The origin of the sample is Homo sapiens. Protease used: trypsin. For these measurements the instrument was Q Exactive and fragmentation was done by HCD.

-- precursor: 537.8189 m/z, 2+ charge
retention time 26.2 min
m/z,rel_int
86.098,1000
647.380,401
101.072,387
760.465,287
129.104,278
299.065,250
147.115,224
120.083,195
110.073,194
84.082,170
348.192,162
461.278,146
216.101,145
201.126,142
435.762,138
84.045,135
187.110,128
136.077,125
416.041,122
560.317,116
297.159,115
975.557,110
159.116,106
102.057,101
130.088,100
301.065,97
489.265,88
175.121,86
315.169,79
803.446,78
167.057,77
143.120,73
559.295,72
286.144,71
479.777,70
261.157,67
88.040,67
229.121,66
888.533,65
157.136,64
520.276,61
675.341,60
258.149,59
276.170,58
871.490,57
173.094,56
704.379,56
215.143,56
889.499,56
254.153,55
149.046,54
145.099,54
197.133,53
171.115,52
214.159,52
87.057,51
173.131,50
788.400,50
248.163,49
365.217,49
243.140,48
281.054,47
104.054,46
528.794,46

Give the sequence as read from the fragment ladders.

Precursor (2+) at m/z 537.8189: neutral mass 1073.623 Da.

y ions read from the C-terminal end; the starting point is water plus a proton (19.018):
y1 147.115: +128.097 = K
y(n) 261.157: +114.042 = a mass that would fit N, or G + G
y(n) 348.192: +87.035 = S
y(n) 461.278: +113.086 = L/I
y(n) 647.380: +186.102 = a gap that could be S + V
y(n) 760.465: +113.085 = L/I
y(n) 888.533: +128.068 = Q
y(n) 975.557: +87.024 = S
Gap from the last y ion to MH+: 99.07 = V

We read the b series from the N-terminus, starting from a proton (1.007):
b2 187.110: +186.103 = a gap that could be S + V
b3 315.169: +128.059 = Q
b(n) 871.490: +556.321 = residues not identified by this step
Remaining mass between the last b ion and MH+ - H2O: 185.13 = a gap that could be G + K

Joining the ladders at b 871.490 and y 261.157: 57.01 = G
Joining the ladders at b 871.490 and y 147.115: 57.03 = G

Sequence with mass gaps: VSQL[186.102 Da]LSGGK. Each L may be isoleucine.

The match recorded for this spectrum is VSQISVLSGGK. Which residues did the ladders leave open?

SV weighs 186.100, for the gap of 186.102.
The whole peptide comes to 1073.608 Da, against 1073.623 measured.

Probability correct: 0.99
Fragment matches:
86.098 L/I immonium
647.380 y7+
101.072 Q immonium
760.465 y8+
129.104 y1-H2O+
147.115 y1+
84.082 K-NH3 immonium
348.192 y4+
461.278 y5+
435.762 y9-H2O++
84.045 Q-NH3 immonium
187.110 b2+
297.159 b3-H2O+
975.557 y10+
159.116 a2+
130.088 y1-NH3+
315.169 b3+
261.157 y3+
888.533 y9+
258.149 internal LSG
871.490 b9+